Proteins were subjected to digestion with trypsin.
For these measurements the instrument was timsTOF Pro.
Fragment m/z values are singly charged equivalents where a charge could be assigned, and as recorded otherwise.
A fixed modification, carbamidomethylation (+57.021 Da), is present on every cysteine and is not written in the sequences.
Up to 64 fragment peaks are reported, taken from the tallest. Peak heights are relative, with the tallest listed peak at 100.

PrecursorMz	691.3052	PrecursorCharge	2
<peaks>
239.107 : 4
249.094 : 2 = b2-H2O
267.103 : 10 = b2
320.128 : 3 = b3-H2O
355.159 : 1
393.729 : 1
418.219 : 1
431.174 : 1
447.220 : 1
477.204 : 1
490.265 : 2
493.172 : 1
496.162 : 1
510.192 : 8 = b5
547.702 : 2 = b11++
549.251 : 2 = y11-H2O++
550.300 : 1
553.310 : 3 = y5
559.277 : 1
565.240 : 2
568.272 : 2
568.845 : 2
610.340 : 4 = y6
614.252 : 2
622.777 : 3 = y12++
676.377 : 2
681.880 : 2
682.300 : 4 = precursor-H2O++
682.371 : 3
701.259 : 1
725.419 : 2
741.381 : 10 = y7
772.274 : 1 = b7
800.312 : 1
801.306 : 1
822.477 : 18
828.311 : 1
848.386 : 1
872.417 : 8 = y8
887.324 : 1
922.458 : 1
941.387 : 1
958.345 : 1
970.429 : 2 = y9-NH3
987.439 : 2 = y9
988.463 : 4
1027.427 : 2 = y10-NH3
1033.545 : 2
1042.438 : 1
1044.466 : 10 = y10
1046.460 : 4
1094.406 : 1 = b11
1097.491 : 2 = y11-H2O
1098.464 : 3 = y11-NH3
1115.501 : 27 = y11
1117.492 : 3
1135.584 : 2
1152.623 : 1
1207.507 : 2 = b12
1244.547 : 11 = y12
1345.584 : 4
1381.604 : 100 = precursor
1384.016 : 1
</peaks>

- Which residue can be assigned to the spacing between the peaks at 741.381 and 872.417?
  Delta = 131.036; match: methionine (M) (residue mass 131.040).

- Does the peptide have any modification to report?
  No, none to report.

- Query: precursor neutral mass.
  1380.596 Da, found by subtracting 1.00728 from the m/z and multiplying the difference by 2.

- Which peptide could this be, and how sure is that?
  {"HEAGDMMGGHAIR": "confident"}

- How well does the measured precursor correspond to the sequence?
  The calculated m/z equals 691.3086; accordingly, the error equals -4.9 ppm.

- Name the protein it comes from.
  Cathepsin B (Ctsb, P10605), residues 269 to 281.

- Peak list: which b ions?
  b2, b5, b7, b11 and b12.

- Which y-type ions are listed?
  y5, y6, y7, y8, y9, y10, y11 and y12.